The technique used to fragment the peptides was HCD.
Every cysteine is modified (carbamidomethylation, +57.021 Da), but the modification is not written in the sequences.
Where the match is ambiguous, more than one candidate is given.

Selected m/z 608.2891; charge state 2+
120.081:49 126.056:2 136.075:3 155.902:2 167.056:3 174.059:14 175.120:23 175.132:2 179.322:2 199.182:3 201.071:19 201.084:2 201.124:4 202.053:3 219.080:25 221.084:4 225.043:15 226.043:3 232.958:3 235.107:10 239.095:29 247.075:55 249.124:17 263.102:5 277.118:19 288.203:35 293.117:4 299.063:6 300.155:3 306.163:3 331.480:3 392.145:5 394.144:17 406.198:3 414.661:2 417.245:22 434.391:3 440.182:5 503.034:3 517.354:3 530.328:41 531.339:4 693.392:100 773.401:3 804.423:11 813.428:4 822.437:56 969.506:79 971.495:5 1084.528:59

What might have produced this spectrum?
  MDFEYLEIR | almost certain, 99%

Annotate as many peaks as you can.
175.12 = y1, 288.20 = y2, 417.25 = y3, 530.33 = y4, 693.39 = y5, 822.44 = y6, 969.51 = y7, 1084.53 = y8, 247.08 = b2, 394.14 = b3, 804.42 = y6-H2O, 219.08 = a2, 235.11 = internal-DF-CO, 249.12 = internal-FE-CO, 263.10 = internal-DF, 277.12 = internal-FE, 392.15 = internal-DFE, 406.20 = internal-EYL, 440.18 = internal-FEY, 120.08 = immonium F, 136.08 = immonium Y